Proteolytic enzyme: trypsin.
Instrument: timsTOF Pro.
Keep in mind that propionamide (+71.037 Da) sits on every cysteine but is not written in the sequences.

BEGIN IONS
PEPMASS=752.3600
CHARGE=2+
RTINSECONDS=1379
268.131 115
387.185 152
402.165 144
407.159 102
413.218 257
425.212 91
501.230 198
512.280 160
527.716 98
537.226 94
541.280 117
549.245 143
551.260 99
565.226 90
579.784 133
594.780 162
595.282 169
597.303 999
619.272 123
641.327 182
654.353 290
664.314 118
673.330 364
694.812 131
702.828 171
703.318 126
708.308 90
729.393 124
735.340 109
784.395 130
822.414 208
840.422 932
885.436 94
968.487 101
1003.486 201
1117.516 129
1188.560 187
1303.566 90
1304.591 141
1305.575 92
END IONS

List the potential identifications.
VTDANYGELQEHK (99%)

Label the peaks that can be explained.
b4: 387.19
y3: 413.22
b5: 501.23
y4: 541.28
y10²⁺: 594.78
y10²⁺+i: 595.28
y5: 654.35
y12²⁺: 702.83
b7-H2O: 703.32
y7-H2O: 822.41
y7: 840.42
y8: 1003.49
y9: 1117.52
y10: 1188.56
y11: 1303.57

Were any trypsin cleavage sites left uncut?
No, none.

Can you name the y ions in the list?
y3, y4, y5, y7, y8, y9, y10, y11 and y12.